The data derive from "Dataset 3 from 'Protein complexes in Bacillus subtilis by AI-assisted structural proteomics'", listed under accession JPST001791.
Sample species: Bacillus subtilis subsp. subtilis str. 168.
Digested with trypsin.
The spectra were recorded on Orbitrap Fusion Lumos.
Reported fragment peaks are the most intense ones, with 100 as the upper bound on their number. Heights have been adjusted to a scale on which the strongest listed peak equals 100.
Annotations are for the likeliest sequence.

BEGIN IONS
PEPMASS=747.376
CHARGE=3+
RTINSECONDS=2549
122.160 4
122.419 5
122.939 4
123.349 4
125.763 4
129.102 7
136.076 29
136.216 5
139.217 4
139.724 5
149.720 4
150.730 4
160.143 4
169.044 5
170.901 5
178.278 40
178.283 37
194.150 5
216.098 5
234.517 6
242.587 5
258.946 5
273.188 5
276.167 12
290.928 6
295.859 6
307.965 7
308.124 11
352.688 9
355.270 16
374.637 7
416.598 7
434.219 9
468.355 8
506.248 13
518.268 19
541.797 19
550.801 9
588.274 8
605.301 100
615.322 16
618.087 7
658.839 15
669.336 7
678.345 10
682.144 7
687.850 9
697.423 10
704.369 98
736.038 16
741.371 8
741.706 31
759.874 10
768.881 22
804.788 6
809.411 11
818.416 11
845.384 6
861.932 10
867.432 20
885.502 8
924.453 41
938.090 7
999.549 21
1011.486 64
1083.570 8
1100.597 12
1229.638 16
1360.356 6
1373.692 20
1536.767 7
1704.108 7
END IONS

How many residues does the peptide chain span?
The peptide is 20 residues long.

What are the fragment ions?
276.17 = y2, 518.27 = y4, 605.30 = y5, 704.37 = y6, 352.69 = y6++, 867.43 = y7, 434.22 = y7++, 924.45 = y8, 1011.49 = y9, 506.25 = y9++, 355.27 = b3, 468.36 = b4, 697.42 = b6, 885.50 = b8, 999.55 = b9, 1100.60 = b10, 550.80 = b10++, 1229.64 = b11, 615.32 = b11++, 658.84 = b12++, 1373.69 = b13, 1536.77 = b14, 768.88 = b14++, 818.42 = b15++, 861.93 = b16++, 588.27 = y5-NH3, 1083.57 = b10-NH3, 541.80 = b10-H2O++, 678.35 = b13-H2O++, 759.87 = b14-H2O++, 809.41 = b15-H2O++, 741.37 = precursor-H2O+++, 741.71 = precursor-NH3+++, 216.10 = TN internal, 308.12 = SGY internal, 136.08 = Y immonium

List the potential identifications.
{"KLILNDSTNTESGYVSNQTR": "99%"}

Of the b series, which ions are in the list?
b3, b4, b6, b8, b9, b10, b11, b12, b13, b14, b15 and b16.

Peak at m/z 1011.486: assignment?
The signal at m/z 1011.486 is annotated y9: the last 9 residues (SGYVSNQTR), charge 1+.